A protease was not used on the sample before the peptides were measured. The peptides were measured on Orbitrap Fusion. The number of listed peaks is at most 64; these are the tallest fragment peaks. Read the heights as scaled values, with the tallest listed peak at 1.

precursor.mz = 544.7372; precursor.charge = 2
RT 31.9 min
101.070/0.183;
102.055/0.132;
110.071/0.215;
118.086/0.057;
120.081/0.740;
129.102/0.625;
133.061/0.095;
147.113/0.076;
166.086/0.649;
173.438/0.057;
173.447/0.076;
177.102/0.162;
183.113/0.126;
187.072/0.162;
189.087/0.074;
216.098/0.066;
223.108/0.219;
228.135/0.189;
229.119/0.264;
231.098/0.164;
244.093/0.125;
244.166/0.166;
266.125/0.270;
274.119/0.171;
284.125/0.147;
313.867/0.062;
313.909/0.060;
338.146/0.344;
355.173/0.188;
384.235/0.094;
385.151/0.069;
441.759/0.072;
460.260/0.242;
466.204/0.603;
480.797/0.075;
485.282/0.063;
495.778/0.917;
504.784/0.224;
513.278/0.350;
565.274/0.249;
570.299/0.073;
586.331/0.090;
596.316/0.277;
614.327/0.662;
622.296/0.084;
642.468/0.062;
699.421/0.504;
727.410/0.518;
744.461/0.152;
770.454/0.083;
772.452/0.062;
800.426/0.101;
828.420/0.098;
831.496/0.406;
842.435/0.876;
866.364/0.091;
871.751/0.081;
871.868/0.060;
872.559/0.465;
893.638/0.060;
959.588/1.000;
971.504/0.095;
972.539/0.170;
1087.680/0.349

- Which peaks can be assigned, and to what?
  y1 166.086; y2 223.108; b3 338.146; b4 466.204; b5 565.274; b6 622.296; b8 866.364; Imm-Q 101.070; Imm-E 102.055; Imm-H 110.071; Imm-F 120.081

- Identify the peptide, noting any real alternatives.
  AEHQVGEDGF 99%

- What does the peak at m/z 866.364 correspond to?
  That peak, m/z 866.364, is b8: the first 8 residues (AEHQVGED), charge 1+.

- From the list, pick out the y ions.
  y1 and y2.

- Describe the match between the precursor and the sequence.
  Against the calculated m/z of 544.7358, the error is +2.6 ppm.